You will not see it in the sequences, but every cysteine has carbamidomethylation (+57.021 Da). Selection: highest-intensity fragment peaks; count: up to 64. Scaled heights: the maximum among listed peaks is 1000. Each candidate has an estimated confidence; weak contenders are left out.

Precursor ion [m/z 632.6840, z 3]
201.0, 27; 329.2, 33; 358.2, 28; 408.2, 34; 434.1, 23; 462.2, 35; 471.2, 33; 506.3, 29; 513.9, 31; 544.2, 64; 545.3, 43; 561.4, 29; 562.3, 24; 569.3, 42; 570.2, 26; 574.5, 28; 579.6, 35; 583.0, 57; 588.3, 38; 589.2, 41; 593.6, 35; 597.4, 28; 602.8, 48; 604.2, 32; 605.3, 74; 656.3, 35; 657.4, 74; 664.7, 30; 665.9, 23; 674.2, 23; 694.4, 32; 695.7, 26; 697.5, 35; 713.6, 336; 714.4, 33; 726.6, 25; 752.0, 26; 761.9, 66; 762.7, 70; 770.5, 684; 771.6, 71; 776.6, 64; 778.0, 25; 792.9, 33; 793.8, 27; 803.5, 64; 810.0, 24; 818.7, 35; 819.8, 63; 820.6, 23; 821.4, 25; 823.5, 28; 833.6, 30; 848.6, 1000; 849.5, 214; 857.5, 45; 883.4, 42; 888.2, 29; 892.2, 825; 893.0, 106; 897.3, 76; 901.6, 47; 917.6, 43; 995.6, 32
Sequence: ISGVNPADIQMLLFHIK
Match confidence: 0.99
Molecular formula: C87H142N22O23S
Error: -2.0 ppm
Matched intensity: 59%
Bonds covered: 7 of 16
From protein: tRNA uridine 5-carboxymethylaminomethyl modification enzyme MnmG (mnmG, Q602E7)
Location: 593-609
Taxon: Mesomycoplasma hyopneumoniae
Residues the ladder does not order: G3-N5, P6-Q10, F14-K17
Fragment annotation: 201.0 b2+, 471.2 b5+, 544.2 y4+, 657.4 y5+, 713.6 y12++, 770.5 y6+, 771.6 y6+ 13C, 848.6 y15++, 892.2 y16++, 901.6 y7+, 995.6 b10+

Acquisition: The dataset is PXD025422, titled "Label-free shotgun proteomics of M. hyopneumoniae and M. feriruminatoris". The study's record names Mesomycoplasma hyopneumoniae 232 and Mycoplasma feriruminatoris. Sample details: strain: 232; material: cells; medium: Hayflick medium without glucose with 0.5% sodium pyruvate; time: 48 h growth. The protease used was trypsin. Instrument: LTQ Orbitrap Velos; fragmentation: CID. Fragments were measured at unit resolution, so match them within 0.5 m/z.